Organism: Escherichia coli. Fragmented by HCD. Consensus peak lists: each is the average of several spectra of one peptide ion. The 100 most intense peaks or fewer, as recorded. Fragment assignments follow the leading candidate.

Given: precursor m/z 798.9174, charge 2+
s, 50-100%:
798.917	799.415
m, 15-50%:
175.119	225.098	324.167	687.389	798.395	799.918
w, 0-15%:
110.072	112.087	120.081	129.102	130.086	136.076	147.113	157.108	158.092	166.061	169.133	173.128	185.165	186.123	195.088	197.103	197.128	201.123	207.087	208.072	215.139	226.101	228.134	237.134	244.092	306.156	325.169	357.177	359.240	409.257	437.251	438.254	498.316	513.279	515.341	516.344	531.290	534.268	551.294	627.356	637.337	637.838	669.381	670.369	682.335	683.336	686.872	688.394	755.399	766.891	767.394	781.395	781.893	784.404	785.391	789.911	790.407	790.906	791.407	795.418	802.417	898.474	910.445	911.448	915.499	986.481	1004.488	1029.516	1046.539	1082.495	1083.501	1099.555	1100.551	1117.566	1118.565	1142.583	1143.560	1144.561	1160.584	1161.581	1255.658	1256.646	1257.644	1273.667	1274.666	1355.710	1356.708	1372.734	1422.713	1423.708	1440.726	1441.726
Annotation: 175.119 [y1+ +R], 515.341 [y4+ +ALR], 687.389 [y6+ +GD], 802.417 [y7+ +D], 915.499 [y8+ +L], 1046.539 [y9+ +M], 1160.584 [y10+ +N], 1273.667 [y11+ +I], 637.337 [y11++], 1372.734 [y12+ +V], 686.872 [y12++], 755.399 [y13++ +H], 225.098 [b2+ +SH], 324.167 [b3+ +V], 437.251 [b4+ +I], 551.294 [b5+ +N], 682.335 [b6+ +M], 795.418 [b7+ +L], 910.445 [b8+ +D], 1082.495 [b10+ +GD], 1422.713 [b13+ +ALR], 157.108 [y1-H2O+], 158.092 [y1-NH3+], 498.316 [y4-NH3+], 669.381 [y6-H2O+], 670.369 [y6-NH3+], 784.404 [y7-H2O+], 785.391 [y7-NH3+], 898.474 [y8-NH3+], 1029.516 [y9-NH3+], 1142.583 [y10-H2O+], 1143.560 [y10-NH3+], 1255.658 [y11-H2O+], 1256.646 [y11-NH3+], 1355.710 [y12-NH3+], 207.087 [b2-H2O+], 306.156 [b3-H2O+], 534.268 [b5-NH3+], 197.103 [a2+], 409.257 [a4+], 789.911 [precursor-H2O++], 790.407 [precursor-NH3++], 798.917 [precursor++], 228.134 [internal IN], 237.134 [internal HV], 244.092 [internal GDA], 357.177 [internal GDAL], 110.072 [Imm-H], 112.087 [Imm-R-NH3], 226.101 [b2+ 13C], 325.169 [b3+ 13C], 438.254 [b4+ 13C], 516.344 [y4+ 13C], 637.838 [y11++ 13C], 683.336 [b6+ 13C], 688.394 [y6+ 13C], 790.906 [precursor-NH3++ 13C], 791.407 [precursor-NH3++ 13C2], 799.415 [precursor++ 13C], 799.918 [precursor++ 13C2], 911.448 [b8+ 13C], 1083.501 [b10+ 13C], 1144.561 [y10-NH3+ 13C], 1161.581 [y10+ 13C], 1257.644 [y11-NH3+ 13C], 1274.666 [y11+ 13C], 1356.708 [y12-NH3+ 13C], 1423.708 [b13+ 13C]
Proposed peptide: SHVINMLDGDALRR
Reliability: 0.99
Modifications: none
Bond coverage: 10 of 13
Source protein: Formate-dependent phosphoribosylglycinamide formyltransferase (purT, P33221)
Protein's organism: Escherichia coli